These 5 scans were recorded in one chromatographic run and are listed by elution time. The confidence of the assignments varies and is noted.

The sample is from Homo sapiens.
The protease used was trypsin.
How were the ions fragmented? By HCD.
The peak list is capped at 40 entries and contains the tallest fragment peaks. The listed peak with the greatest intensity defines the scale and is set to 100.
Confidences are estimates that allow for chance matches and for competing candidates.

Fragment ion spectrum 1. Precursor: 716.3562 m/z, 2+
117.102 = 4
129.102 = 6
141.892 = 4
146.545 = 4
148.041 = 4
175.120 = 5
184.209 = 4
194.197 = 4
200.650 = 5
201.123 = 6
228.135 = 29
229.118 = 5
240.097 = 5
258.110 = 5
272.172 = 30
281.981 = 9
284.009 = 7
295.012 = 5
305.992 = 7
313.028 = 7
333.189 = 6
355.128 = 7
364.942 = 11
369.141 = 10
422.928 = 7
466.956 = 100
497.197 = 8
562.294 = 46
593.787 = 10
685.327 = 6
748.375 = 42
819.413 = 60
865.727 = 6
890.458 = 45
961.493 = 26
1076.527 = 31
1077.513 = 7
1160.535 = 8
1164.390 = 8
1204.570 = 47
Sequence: VQQDAAAWGATSAR (99%)
PTMs: none | Matched intensity: 54% | Order taken from the database: V1-Q2, G9-T11, S12-A13
Interpreted peaks:
mz,ion
175.12,y1
333.19,y3
562.29,y6
748.38,y7
819.41,y8
890.46,y9
961.49,y10
1076.53,y11
1204.57,y12
228.14,b2
593.79,y12-H2O++
258.11,DAA internal

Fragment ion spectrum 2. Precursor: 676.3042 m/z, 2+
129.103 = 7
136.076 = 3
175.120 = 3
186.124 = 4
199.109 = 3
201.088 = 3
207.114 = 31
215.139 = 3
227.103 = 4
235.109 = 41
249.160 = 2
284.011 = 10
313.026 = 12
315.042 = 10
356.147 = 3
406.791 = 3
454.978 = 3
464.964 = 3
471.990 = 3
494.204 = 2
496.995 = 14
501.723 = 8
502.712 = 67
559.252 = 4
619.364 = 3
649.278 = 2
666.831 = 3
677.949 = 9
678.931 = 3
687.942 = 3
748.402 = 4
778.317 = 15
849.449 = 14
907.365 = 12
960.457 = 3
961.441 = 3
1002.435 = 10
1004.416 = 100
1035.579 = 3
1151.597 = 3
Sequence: SFIPEEQ[+0.9840]C[+57.0215]QGR (50%) / SFIPEEQC[+57.0215]Q[+0.9840]GR (50%)
These differ only in where the modification sits.
Interpreted peaks, taking the likeliest candidate:
mz,ion
175.12,y1
649.28,y5
778.32,y6
907.37,y7
1004.42,y8
502.71,y8++
559.25,y9++
235.11,b2
494.20,y8-NH3++
207.11,a2
199.11,PE-CO internal
227.10,PE internal
356.15,PEE internal

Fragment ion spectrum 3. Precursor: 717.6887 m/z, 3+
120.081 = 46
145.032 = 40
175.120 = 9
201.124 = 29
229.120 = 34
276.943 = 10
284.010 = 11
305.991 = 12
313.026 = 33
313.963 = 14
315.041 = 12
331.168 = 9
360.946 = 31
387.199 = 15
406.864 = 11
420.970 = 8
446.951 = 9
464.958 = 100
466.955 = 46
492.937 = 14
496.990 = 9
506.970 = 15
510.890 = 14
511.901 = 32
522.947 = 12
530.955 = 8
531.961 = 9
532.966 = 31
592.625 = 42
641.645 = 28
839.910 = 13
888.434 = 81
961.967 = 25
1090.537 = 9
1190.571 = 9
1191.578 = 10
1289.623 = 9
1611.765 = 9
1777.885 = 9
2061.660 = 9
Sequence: N[+0.9840]LFPGGFQVTTDTQKEPDR (90%)
PTMs: deamidation on N1 | Matched intensity: 40% | Order taken from the database: N1-L2, G5-Q8, T10-E16, P17-D18
Interpreted peaks:
mz,ion
175.12,y1
387.20,y3
1190.57,y10
1289.62,y11
839.91,y15++
888.43,y16++
592.63,y16+++
961.97,y17++
641.65,y17+++
229.12,b2
201.12,a2
120.08,imm(F)
1191.58,y10 isotope

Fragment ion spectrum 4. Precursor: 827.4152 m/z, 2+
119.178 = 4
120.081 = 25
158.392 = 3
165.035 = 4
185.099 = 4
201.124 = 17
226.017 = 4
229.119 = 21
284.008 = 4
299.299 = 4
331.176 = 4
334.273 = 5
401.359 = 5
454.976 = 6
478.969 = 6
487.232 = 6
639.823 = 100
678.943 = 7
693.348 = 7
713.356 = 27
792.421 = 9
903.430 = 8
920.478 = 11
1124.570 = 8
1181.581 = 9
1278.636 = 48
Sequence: N[+0.9840]LFPGGFQVTTDTQK (99%)
PTMs: deamidation on N1 | Matched intensity: 83% | Order taken from the database: N1-L2, G6-F7, T10-K15
Interpreted peaks:
mz,ion
693.35,y6
792.42,y7
920.48,y8
1124.57,y10
1181.58,y11
1278.64,y12
639.82,y12++
713.36,y13++
229.12,b2
903.43,y8-NH3
201.12,a2
487.23,PGGFQ internal
120.08,imm(F)

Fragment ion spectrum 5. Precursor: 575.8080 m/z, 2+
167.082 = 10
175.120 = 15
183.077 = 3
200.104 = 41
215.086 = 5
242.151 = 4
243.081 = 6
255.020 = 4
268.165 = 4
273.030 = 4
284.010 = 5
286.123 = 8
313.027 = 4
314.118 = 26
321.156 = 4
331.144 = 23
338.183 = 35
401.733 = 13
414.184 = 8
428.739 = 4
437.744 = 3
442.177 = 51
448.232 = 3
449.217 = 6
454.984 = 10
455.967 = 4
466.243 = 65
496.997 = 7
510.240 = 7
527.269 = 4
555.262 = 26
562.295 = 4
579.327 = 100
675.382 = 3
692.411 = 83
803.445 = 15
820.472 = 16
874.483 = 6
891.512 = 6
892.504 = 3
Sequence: QMAQLLQYR (99%)
PTMs: none | Matched intensity: 83% | Order taken from the database: Q1-M2
Interpreted peaks:
mz,ion
175.12,y1
338.18,y2
466.24,y3
579.33,y4
692.41,y5
820.47,y6
891.51,y7
331.14,b3
321.16,y2-NH3
448.23,y3-H2O
449.22,y3-NH3
562.30,y4-NH3
675.38,y5-NH3
803.45,y6-NH3
874.48,y7-NH3
437.74,y7-NH3++
243.08,b2-NH3
314.12,b3-NH3
442.18,b4-NH3
555.26,b5-NH3
200.10,AQ internal
242.15,QL internal